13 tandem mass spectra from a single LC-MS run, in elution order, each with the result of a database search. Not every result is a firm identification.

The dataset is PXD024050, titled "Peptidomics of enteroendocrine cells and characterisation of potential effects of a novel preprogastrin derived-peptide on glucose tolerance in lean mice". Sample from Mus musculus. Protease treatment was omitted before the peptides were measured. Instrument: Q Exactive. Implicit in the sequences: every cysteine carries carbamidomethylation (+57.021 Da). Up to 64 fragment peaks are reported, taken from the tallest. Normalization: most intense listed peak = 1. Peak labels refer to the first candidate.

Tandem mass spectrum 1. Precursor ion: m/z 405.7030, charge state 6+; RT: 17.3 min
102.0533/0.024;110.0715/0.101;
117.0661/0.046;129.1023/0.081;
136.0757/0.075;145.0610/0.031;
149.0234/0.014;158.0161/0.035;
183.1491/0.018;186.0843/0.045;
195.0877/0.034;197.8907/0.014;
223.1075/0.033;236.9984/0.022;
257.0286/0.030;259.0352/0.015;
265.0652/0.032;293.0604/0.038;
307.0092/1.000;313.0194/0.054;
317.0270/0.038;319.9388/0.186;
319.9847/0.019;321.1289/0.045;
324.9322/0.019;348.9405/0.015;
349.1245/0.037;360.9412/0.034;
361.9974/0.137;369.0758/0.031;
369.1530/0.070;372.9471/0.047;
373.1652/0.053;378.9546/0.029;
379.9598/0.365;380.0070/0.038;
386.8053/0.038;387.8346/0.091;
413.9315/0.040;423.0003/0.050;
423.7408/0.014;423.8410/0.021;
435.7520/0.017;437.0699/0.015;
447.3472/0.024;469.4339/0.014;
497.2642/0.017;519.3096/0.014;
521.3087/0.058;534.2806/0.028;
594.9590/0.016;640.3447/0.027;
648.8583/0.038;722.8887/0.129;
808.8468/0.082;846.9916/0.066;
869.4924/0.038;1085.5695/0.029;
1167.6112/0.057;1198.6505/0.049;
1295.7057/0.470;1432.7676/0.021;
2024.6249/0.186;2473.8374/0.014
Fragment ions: 869.4924 [y7+]; 1085.5695 [y9+ +SE]; 1198.6505 [y10+ +L]; 1295.7057 [y11+ +P]; 1432.7676 [y12+ +H]; 497.2642 [y13+++ +G]; 145.0610 [b2+ +SG]; 129.1023 [y1-H2O+]; 534.2806 [y9-H2O++]; 117.0661 [a2+]; 110.0715 [immonium H]; 136.0757 [immonium Y]
Shortlist: {"SGSNKSSYEGHPLSEERRPSPK": "90%"}
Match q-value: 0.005; Neutral mass: 2428.174 Da

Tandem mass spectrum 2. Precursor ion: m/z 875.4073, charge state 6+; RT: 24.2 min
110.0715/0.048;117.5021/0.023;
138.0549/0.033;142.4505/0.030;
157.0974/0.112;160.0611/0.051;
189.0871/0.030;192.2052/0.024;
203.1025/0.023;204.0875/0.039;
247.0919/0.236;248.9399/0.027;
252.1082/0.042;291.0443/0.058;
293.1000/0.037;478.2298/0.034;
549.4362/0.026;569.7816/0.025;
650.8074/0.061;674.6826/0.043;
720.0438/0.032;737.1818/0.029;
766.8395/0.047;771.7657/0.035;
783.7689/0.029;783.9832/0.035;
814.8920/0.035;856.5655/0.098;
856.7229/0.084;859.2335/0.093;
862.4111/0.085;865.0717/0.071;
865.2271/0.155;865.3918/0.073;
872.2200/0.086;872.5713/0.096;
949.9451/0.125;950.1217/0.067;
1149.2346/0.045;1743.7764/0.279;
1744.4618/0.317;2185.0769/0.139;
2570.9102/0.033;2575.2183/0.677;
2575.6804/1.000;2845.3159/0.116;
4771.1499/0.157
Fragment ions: -
Shortlist: no peptide assigned
Neutral mass: 5246.400 Da

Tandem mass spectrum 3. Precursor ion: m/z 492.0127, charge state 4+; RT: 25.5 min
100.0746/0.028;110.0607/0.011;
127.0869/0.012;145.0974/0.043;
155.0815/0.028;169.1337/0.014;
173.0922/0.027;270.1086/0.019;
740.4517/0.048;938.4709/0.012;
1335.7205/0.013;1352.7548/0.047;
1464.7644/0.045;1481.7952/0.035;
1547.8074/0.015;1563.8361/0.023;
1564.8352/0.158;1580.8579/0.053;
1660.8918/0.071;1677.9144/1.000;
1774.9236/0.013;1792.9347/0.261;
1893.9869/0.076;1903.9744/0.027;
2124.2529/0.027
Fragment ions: 740.4517 [y6+]; 1352.7548 [y11+]; 1481.7952 [y12+ +E]; 1580.8579 [y13+ +V]; 1677.9144 [y14+ +P]; 1792.9347 [y15+ +D]; 1893.9869 [y16+ +T]; 173.0922 [b2+ +AT]; 1335.7205 [y11-NH3+]; 1464.7644 [y12-NH3+]; 1563.8361 [y13-NH3+]; 1660.8918 [y14-NH3+]; 1774.9236 [y15-H2O+]; 155.0815 [b2-H2O+]; 270.1086 [b3-H2O+]; 145.0974 [a2+]
Shortlist: {"ATDPVEQRAQEAPRRQL": "90%"}
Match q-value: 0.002; Neutral mass: 1964.022 Da

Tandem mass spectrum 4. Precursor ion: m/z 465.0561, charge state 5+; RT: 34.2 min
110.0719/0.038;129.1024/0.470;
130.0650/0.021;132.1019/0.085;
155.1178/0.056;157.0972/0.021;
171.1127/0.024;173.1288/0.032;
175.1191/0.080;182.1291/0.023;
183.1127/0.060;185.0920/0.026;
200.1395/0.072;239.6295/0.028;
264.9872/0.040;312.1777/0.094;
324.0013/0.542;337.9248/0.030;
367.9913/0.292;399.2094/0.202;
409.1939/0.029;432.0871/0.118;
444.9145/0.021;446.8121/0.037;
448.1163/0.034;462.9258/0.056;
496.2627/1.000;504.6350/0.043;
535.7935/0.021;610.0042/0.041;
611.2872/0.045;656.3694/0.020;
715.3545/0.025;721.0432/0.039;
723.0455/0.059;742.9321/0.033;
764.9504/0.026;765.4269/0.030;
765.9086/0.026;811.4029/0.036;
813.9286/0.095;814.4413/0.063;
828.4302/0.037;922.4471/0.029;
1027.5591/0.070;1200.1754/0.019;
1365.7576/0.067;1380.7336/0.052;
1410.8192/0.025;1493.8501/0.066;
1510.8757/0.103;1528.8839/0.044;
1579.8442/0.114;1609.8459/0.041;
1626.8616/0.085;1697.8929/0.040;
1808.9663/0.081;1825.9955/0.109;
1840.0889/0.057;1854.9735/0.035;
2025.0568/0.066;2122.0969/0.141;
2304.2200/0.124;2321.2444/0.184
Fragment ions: 175.1191 [y1+ +R]; 312.1777 [y2+ +H]; 399.2094 [y3+ +S]; 496.2627 [y4+ +P]; 611.2872 [y5+ +D]; 811.4029 [y7+ +SL]; 2025.0568 [y18+]; 2122.0969 [y19+ +P]; 200.1395 [b2+ +KA]; 1027.5591 [b10+]; 1825.9955 [b17+]; 239.6295 [y4-H2O++]; 922.4471 [y8-NH3+]; 182.1291 [b2-H2O+]; 183.1127 [b2-NH3+]; 1365.7576 [b13-NH3+]; 1808.9663 [b17-NH3+]; 2321.2444 [parent+]; 157.0972 [int. PS-CO]; 185.0920 [int. PS]; 110.0719 [immonium H]
Shortlist: {"KAPSGRMSVLKNLQSLDPSHR": "90%"}
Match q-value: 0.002; Neutral mass: 2320.244 Da

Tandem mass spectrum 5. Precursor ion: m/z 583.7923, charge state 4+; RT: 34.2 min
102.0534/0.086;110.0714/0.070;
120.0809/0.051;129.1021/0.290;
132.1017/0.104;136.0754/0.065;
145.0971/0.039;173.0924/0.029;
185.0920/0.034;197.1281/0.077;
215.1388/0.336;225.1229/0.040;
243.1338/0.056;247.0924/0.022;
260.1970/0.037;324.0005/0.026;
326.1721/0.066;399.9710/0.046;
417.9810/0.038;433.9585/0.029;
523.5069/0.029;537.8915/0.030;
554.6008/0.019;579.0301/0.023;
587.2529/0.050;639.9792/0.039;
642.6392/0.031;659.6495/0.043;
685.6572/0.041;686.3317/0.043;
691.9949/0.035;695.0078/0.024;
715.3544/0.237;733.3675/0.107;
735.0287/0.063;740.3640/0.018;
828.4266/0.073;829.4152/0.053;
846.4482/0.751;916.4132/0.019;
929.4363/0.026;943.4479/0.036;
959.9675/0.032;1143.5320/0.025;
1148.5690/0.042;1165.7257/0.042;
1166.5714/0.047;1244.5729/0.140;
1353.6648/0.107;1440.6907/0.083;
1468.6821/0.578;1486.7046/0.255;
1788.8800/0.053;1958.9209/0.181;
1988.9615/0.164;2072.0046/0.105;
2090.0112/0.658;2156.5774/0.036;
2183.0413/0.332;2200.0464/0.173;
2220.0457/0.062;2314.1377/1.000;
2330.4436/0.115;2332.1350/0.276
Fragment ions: 132.1017 [y1+ +L]; 260.1970 [y2+ +K]; 846.4482 [y7+]; 1788.8800 [y15+]; 639.9792 [y16+++ +E]; 1988.9615 [y17+ +A]; 2090.0112 [y18+ +T]; 735.0287 [y19+++ +L]; 243.1338 [b2+ +EL]; 686.3317 [b12++]; 1486.7046 [b13+ +D]; 828.4266 [y7-H2O+]; 829.4152 [y7-NH3+]; 943.4479 [y8-H2O+]; 1244.5729 [y11-H2O+]; 2072.0046 [y18-H2O+]; 225.1229 [b2-H2O+]; 326.1721 [b3-H2O+]; 1353.6648 [b12-H2O+]; 1468.6821 [b13-H2O+]; 2183.0413 [b19-H2O+]; 102.0534 [a1+]; 215.1388 [a2+]; 1166.5714 [parent++]; 2332.1350 [parent+]; 145.0971 [int. TA-CO]; 173.0924 [int. TA]; 715.3544 [int. PDRSMK]
Shortlist: {"ELTAEKRLEGEDDPDRSMKL": "90%"}
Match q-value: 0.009; Neutral mass: 2331.140 Da

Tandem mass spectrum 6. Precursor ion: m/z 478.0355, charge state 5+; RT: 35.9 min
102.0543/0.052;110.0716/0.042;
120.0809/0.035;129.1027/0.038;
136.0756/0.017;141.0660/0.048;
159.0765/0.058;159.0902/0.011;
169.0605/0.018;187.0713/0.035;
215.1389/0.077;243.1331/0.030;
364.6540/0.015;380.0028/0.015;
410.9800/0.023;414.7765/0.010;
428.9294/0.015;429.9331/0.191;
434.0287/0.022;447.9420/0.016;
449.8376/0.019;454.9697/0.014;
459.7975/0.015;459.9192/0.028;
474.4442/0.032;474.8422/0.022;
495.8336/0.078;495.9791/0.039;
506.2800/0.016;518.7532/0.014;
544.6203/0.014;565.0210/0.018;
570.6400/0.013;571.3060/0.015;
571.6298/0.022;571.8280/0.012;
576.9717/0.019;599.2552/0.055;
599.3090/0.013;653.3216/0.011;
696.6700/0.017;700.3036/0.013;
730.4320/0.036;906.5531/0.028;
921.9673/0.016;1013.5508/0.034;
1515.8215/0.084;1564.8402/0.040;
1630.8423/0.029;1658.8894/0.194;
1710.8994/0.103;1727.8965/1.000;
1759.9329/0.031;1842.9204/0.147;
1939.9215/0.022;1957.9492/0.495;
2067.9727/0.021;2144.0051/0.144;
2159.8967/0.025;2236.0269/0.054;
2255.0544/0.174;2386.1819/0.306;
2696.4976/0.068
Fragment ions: 1013.5508 [y8+]; 1515.8215 [y12+]; 1630.8423 [y13+ +D]; 1727.8965 [y14+ +P]; 1842.9204 [y15+ +D]; 921.9673 [y15++]; 1957.9492 [y16+ +D]; 653.3216 [y16+++]; 2144.0051 [y18+ +GE]; 243.1331 [b2+ +LE]; 2255.0544 [y19-H2O+]; 215.1389 [a2+]; 159.0765 [int. EG-CO]; 169.0605 [int. EG-H2O]; 187.0713 [int. EG]; 102.0543 [immonium E]; 120.0809 [immonium F]; 136.0756 [immonium Y]
Shortlist: {"LEGEDDPDRSMKLSFRTRAY": "90%"}
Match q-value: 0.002; Neutral mass: 2385.141 Da

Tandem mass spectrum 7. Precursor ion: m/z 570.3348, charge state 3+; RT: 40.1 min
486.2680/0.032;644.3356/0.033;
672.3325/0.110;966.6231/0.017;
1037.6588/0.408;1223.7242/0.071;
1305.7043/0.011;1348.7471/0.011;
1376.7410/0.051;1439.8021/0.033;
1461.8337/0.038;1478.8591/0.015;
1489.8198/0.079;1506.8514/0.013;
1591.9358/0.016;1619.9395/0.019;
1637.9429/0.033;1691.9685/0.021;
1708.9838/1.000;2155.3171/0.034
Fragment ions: 1037.6588 [y10+]; 1223.7242 [y12+ +GE]; 1439.8021 [y14+ +TD]; 486.2680 [b4+]; 672.3325 [b6+ +GE]; 1506.8514 [b14+]; 1619.9395 [b15+ +L]; 1305.7043 [b12-NH3+]; 1376.7410 [b13-NH3+]; 1489.8198 [b14-NH3+]; 644.3356 [a6+]; 1478.8591 [a14+]; 1591.9358 [a15+]; 1708.9838 [parent+]
Shortlist: {"LRTDGEPRARLGALLA": "90%"}
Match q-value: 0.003; Neutral mass: 1707.983 Da

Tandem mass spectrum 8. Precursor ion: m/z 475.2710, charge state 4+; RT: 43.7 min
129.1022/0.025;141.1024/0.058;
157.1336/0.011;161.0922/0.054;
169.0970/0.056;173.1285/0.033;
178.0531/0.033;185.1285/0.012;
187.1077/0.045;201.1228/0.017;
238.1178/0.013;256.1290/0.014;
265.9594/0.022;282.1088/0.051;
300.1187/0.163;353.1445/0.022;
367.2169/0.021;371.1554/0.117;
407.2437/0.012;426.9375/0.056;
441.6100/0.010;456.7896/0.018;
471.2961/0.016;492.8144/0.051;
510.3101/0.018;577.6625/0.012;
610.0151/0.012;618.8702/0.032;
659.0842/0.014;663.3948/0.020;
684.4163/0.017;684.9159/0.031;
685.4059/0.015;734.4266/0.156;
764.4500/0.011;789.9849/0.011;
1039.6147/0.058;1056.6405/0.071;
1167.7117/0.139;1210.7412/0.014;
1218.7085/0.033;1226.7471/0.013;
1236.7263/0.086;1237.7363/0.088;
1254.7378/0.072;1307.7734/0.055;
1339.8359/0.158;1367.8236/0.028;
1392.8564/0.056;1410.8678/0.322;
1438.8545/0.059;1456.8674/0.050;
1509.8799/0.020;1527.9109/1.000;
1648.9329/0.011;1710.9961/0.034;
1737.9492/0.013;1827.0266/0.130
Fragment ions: 161.0922 [y2+ +AA]; 1527.9109 [y13+]; 1827.0266 [y16+ +PSD]; 169.0970 [b2+ +AP]; 256.1290 [b3+ +S]; 371.1554 [b4+ +D]; 471.2961 [y5-H2O+]; 238.1178 [b3-H2O+]; 353.1445 [b4-H2O+]; 141.1024 [a2+]; 157.1336 [int. LA-CO]; 173.1285 [int. SL-CO]; 185.1285 [int. LA]; 201.1228 [int. SL]; 282.1088 [int. PSD-H2O]; 300.1187 [int. PSD]
Shortlist: {"APSDPRLRQFLQKSLAA": "90%"}
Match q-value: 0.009; Neutral mass: 1897.055 Da

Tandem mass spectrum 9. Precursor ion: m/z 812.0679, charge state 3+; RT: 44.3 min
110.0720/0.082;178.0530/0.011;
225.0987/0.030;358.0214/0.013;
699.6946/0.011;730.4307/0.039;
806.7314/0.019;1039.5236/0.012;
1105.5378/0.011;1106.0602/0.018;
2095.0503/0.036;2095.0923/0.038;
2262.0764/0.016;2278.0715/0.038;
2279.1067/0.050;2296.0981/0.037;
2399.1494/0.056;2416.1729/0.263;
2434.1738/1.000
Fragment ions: 730.4307 [y6+]; 2095.0923 [y18+]; 1105.5378 [y19++ +D]; 225.0987 [b2+ +HS]; 1039.5236 [y18-NH3++]; 2279.1067 [y20-H2O+]; 2434.1738 [parent+]; 110.0720 [immonium H]
Shortlist: {"HSDGMFTSELSRLQDSARLQR": "60%"}
Neutral mass: 2433.182 Da

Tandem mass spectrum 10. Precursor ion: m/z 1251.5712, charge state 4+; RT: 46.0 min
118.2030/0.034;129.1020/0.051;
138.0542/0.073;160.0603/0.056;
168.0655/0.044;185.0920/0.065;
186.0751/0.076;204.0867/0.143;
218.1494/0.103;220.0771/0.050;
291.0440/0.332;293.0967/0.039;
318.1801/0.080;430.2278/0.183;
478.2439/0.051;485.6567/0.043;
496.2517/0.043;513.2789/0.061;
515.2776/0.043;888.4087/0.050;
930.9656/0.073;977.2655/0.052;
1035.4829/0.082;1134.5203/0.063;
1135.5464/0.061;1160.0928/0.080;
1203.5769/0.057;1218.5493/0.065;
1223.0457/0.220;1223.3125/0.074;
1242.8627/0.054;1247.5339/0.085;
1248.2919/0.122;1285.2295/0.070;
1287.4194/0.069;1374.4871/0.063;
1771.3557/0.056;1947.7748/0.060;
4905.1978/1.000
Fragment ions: -
Shortlist: no peptide assigned
Neutral mass: 5002.256 Da

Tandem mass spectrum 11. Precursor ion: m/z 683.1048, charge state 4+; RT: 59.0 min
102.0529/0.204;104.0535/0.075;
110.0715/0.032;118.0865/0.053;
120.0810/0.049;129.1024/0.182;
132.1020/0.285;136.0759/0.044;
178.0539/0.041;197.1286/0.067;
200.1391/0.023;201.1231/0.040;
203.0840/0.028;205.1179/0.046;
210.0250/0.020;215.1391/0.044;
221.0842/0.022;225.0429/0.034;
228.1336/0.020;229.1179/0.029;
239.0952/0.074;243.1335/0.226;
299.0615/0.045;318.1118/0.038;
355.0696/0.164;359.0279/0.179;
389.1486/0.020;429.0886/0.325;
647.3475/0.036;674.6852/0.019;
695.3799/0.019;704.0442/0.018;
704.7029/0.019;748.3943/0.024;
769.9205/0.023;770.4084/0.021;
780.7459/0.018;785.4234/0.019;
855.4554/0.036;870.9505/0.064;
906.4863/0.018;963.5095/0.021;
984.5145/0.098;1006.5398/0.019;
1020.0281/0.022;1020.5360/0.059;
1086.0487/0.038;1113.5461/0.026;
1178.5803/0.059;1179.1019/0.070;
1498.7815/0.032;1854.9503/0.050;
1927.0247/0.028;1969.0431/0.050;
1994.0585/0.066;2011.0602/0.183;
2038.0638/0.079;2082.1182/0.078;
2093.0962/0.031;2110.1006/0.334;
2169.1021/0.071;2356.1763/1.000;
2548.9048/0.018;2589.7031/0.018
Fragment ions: 132.1020 [y1+ +L]; 855.4554 [b8+]; 984.5145 [b9+ +E]; 1113.5461 [b10+ +E]; 1498.7815 [b13+ +KKE]; 870.9505 [b15++ +LE]; 1854.9503 [b16+ +N]; 1020.0281 [b18++ +LA]; 2110.1006 [b19+ +A]; 704.0442 [b19+++]; 2356.1763 [b21+ +MD]; 1178.5803 [b21++]; 243.1335 [y2-H2O+]; 2093.0962 [b19-NH3+]; 2082.1182 [a19+]; 197.1286 [int. LT-H2O]; 200.1391 [int. NL-CO]; 201.1231 [int. DL-CO]; 203.0840 [int. AM]; 215.1391 [int. LT]; 228.1336 [int. NL]; 229.1179 [int. DL]; 318.1118 [int. AMD]; 389.1486 [int. AAMD]; 104.0535 [immonium M]
Shortlist: {"ADQRVLTAEEKKELENLAAMDLEL": "90%"}
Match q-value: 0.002; Neutral mass: 2728.390 Da

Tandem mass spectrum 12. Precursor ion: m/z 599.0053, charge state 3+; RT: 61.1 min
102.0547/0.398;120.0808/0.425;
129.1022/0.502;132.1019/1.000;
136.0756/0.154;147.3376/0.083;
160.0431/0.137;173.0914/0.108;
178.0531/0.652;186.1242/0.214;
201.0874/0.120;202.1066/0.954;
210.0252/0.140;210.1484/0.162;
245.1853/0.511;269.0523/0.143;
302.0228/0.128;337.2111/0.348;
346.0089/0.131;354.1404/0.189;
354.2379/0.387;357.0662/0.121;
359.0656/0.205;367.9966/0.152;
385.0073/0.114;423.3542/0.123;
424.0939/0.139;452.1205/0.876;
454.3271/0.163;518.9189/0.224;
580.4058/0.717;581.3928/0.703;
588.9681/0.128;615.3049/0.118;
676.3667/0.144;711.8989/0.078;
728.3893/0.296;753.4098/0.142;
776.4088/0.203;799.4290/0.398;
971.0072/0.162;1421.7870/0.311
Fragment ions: 132.1019 [y1+ +L]; 245.1853 [y2+ +L]; 173.0914 [b2+ +AT]; 615.3049 [b6+]; 728.3893 [b7+ +L]; 799.4290 [b8+ +A]; 1421.7870 [b13+]; 102.0547 [immonium E]; 120.0808 [immonium F]; 136.0756 [immonium Y]
Shortlist: {"ATGKQELAKYFLAELL": "90%"}
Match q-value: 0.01; Neutral mass: 1793.994 Da

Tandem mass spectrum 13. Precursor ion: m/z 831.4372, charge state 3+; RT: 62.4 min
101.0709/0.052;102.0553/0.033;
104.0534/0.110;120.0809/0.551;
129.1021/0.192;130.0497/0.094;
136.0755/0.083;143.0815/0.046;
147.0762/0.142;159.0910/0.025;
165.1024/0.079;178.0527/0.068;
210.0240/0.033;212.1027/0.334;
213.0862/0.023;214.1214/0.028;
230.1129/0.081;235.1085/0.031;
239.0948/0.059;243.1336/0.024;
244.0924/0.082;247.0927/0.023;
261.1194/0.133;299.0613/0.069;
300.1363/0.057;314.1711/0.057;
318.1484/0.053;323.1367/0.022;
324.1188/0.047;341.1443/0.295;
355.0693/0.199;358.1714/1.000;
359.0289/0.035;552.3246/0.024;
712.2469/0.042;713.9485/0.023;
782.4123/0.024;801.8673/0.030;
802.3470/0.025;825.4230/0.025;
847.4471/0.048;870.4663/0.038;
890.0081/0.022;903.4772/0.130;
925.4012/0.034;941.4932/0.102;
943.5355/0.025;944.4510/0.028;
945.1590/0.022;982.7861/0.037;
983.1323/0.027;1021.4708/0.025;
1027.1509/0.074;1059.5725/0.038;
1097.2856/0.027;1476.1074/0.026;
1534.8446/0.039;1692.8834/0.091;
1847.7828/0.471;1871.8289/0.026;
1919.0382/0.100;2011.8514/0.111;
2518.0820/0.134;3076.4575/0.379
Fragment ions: 147.0762 [y1+ +Q]; 261.1194 [y2+ +N]; 358.1714 [y3+ +P]; 143.0815 [b2+ +AA]; 214.1214 [b3+ +A]; 870.4663 [b9+]; 941.4932 [b10+ +A]; 1692.8834 [b16+]; 903.4772 [b17++ +L]; 1919.0382 [b18+ +L]; 130.0497 [y1-NH3+]; 244.0924 [y2-NH3+]; 341.1443 [y3-NH3+]; 782.4123 [y7-H2O+]; 1059.5725 [b20-NH3++]; 825.4230 [parent-H2O+++]; 212.1027 [int. PN]; 230.1129 [int. ATG]; 243.1336 [int. EL]; 314.1711 [int. ELA]; 101.0709 [immonium Q]; 102.0553 [immonium E]; 120.0809 [immonium F]; 136.0755 [immonium Y]
Shortlist: {"AAATGKQELAKYFLAELLSEPNQ": "90%"}
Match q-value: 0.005; Neutral mass: 2491.290 Da